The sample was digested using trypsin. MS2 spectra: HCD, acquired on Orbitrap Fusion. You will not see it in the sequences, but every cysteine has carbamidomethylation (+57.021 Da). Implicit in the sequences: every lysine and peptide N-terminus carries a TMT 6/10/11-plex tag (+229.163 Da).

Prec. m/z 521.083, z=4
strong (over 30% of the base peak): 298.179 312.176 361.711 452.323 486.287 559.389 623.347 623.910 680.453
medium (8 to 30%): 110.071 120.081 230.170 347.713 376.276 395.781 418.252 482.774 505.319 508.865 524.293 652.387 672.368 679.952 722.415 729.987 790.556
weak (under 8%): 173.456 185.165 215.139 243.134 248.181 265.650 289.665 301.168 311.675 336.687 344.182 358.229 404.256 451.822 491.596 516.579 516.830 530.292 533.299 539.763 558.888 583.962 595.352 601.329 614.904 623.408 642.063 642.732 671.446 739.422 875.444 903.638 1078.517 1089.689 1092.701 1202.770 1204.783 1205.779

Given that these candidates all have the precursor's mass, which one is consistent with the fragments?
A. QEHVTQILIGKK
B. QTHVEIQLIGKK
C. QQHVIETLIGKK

Answer: C

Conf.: almost certain
Peaks accounted for: 110.07 immonium H | 215.14 int(TL) | 230.17 cleaved tag | 243.13 int(IE) | 312.18 b3²⁺ | 344.18 int(IET) | 358.23 b1 | 361.71 b4²⁺ | 376.28 y1 | 395.78 y3²⁺ | 418.25 b5²⁺ | 452.32 y4²⁺ | 482.77 b6²⁺ | 486.29 b2 | 508.87 y5²⁺ | 516.58 p-H2O⁴⁺ | 516.83 p-NH3⁴⁺ | 524.29 b7-H2O²⁺ | 533.30 b7²⁺ | 559.39 y6²⁺ | 595.35 a3 | 614.90 y7-H2O²⁺ | 623.35 b3 | 623.91 y7²⁺ | 671.45 y8-H2O²⁺ | 680.45 y8²⁺ | 722.42 b4 | 729.99 y9²⁺ | 790.56 y3 | 903.64 y4